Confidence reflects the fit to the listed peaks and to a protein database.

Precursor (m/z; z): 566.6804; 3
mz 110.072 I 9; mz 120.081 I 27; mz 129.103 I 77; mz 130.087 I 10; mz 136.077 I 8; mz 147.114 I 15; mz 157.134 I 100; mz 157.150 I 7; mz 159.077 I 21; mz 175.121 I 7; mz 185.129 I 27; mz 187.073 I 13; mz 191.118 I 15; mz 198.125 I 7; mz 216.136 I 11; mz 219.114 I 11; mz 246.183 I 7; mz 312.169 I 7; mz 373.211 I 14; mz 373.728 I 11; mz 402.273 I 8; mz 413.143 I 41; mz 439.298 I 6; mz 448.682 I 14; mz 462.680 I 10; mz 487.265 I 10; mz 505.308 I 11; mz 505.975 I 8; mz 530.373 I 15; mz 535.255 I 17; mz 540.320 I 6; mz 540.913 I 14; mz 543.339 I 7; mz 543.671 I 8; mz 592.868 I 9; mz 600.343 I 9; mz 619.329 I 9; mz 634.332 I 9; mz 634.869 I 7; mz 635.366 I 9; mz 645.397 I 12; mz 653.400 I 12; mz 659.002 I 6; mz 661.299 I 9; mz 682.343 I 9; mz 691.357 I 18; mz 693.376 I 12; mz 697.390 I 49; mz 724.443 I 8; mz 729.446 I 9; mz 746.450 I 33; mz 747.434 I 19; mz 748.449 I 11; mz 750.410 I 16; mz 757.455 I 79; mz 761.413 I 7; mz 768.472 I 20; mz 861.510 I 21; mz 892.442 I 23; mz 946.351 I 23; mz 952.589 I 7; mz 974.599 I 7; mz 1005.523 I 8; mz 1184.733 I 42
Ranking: no confident match

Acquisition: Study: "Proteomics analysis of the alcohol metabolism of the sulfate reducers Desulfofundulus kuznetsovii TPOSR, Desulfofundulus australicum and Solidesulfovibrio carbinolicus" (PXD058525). Experimental condition: material: cells; genotype: wild type; treatment: electron donor: methanol; dose: 20 mM; medium: sulfate basal medium with cobalt and vitamin B12; time: mid-exponential phase. Digested with trypsin. Measured on Orbitrap Exploris 480 (HCD).